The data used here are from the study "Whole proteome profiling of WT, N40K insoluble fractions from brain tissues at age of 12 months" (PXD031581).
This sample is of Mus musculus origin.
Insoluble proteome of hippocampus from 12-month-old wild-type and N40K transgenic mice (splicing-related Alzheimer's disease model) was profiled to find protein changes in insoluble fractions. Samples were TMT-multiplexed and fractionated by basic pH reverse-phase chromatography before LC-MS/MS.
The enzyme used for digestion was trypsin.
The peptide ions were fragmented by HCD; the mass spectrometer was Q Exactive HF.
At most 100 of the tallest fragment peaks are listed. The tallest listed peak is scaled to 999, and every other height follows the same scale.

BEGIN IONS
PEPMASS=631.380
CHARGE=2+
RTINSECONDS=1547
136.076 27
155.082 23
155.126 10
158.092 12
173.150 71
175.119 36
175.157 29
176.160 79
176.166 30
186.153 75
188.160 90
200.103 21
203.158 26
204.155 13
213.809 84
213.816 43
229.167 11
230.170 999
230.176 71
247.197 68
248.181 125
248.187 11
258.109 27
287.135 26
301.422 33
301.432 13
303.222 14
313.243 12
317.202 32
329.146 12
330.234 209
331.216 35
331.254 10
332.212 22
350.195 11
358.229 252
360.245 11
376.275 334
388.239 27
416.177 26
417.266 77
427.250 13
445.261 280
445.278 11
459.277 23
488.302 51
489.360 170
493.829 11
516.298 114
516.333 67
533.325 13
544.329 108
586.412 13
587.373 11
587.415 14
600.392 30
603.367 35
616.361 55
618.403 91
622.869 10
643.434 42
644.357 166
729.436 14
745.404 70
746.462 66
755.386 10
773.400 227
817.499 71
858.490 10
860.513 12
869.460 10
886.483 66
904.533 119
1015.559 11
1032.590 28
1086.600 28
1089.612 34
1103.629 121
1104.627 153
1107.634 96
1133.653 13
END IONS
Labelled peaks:
internal AQ: 200.103
whole tag: 230.170
internal QE: 258.109
internal SAQ: 287.135
internal AQE: 329.146
a1: 330.234
b1: 358.229
y1: 376.275
internal SAQE: 416.177
a2: 417.266
b2-H2O: 427.250
b2: 445.261
a3: 488.302
y2: 489.360
b3: 516.298
y3-H2O: 600.392
a4: 616.361
y3: 618.403
prec-NH3 2+: 622.869
b4: 644.357
y4-NH3: 729.436
a5: 745.404
y4: 746.462
b5-H2O: 755.386
b5: 773.400
y5: 817.499
a6: 858.490
b6-NH3: 869.460
b6: 886.483
y6: 904.533
Assignment: (tmt)-QSAQELK(tmt) (prob. 99%)
Chemical formula: C49[13C]8H98N12[15N]2O17
Calculated mass: 1260.7443 Da
Matched intensity: 64%
Backbone bonds with an ion: 6 of 6
Protein: Target of rapamycin complex 2 subunit MAPKAP1 (Mapkap1, Q8BKH7)
Location: 115-121
Taxon: Mus musculus
Measured neutral mass: 1260.745 Da
Order not fixed by the main ion series: none